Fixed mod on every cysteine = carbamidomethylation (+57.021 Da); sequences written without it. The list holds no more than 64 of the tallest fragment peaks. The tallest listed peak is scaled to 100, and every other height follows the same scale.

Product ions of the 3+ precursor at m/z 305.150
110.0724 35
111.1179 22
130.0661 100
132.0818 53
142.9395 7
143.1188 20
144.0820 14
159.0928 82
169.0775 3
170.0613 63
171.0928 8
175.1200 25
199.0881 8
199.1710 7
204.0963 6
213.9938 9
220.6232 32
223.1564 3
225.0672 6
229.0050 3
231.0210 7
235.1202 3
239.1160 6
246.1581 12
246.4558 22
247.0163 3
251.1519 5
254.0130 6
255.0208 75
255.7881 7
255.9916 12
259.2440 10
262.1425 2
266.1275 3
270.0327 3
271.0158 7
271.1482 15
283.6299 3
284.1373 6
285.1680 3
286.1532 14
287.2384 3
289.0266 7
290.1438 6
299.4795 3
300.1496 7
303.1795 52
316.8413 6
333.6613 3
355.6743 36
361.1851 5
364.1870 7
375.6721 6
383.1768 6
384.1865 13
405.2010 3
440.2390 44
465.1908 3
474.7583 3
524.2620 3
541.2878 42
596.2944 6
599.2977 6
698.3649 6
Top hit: WWTHQR (90%)
Elemental formula: C43H56N14O9
Intensity explained: 39%
Cleavages seen: 5 of 5
Order not shown by the fragments: none
What each peak is: imm. H 110.0724; imm. W 159.0928; y1 175.1200; y3^2 220.6232; y4-H2O^2 262.1425; y4^2 271.1482; y2-H2O 285.1680; y2-NH3 286.1532; parent-NH3^3 299.4795; y2 303.1795; y5-NH3^2 355.6743; y5^2 364.1870; y3 440.2390; y4-NH3 524.2620; y4 541.2878

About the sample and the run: This sample is of Homo sapiens origin. Method used for fragmentation: HCD.